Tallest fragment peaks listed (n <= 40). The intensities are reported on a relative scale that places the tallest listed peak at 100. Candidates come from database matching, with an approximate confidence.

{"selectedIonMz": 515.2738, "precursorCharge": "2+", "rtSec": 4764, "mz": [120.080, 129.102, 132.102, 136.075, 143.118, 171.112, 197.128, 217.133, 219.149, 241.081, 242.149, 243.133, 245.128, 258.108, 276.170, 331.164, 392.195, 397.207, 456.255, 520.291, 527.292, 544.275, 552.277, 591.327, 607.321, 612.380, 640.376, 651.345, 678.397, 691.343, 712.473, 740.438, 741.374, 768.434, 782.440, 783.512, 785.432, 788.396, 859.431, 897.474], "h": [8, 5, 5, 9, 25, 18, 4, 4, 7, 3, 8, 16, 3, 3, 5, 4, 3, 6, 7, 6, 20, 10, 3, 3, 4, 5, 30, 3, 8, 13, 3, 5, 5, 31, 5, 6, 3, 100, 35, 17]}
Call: AVAPFFKSY
Match probability: 0.99
PTMs: none; Theoretical neutral mass: 1028.5331 Da; Mass error: -0.1 ppm; Bonds covered: 5 of 8; Measured neutral mass: 1028.533 Da
Fragment matches: 397.207 (y3+) | 544.275 (y4+) | 691.343 (y5+) | 788.396 (y6+) | 859.431 (y7+) | 171.112 (b2+) | 242.149 (b3+) | 143.118 (a2+) | 217.133 (internal PF-CO) | 245.128 (internal PF) | 276.170 (internal FK) | 392.195 (internal PFF) | 520.291 (internal PFFK) | 607.321 (internal PFFKS) | 120.080 (immonium F) | 136.075 (immonium Y)

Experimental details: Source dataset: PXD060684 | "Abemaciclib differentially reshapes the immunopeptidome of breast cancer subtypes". Sample: Homo sapiens. The sample: strain: CAMA-1; material: cell line; health: breast adenocarcinoma (HR+); treatment: abemaciclib. Keep in mind that nobody digested this sample with a protease before measuring it. Analysis was carried out on LTQ FT.